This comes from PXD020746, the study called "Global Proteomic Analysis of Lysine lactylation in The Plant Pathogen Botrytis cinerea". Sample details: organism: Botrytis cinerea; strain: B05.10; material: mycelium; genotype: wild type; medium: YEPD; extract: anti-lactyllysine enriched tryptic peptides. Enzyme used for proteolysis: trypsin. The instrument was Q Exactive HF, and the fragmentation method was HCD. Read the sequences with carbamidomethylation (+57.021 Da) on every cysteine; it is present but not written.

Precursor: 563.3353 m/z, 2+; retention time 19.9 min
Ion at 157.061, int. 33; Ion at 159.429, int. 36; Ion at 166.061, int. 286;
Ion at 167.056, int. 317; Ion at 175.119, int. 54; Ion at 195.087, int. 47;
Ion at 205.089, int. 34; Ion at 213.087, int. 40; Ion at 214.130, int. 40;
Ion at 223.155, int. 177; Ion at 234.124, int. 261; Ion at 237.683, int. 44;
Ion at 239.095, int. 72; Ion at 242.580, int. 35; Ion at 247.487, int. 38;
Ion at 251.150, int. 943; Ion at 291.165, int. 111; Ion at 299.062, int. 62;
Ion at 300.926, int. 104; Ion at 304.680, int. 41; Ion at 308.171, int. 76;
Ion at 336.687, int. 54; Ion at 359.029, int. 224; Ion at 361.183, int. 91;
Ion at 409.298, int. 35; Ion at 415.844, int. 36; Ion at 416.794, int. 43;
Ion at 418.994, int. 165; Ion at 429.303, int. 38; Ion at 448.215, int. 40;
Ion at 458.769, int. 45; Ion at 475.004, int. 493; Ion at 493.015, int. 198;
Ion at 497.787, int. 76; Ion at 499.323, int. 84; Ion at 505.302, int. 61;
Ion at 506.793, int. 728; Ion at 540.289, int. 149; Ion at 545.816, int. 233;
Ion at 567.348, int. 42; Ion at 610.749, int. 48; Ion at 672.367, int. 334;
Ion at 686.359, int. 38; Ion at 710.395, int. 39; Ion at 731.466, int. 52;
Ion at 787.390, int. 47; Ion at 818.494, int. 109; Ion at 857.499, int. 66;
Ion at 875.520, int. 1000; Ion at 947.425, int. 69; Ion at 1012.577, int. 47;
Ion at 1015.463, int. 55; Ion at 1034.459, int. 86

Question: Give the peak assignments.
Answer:
291.165  y_3
505.302  y_4
731.466  y_6
818.494  y_7
875.520  y_8
1012.577  y_9
506.793  y_9++
251.150  b_2
308.171  b_3
497.787  y_9-H2O++
223.155  a_2
195.087  HG internal

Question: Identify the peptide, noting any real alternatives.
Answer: LHGSILK[+86.0368]GSK (confidence 0.90)

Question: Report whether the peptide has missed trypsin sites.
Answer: The peptide contains none.

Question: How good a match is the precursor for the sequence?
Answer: Calc. m/z 563.3350, error +0.6 ppm.

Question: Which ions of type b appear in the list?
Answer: b2 and b3.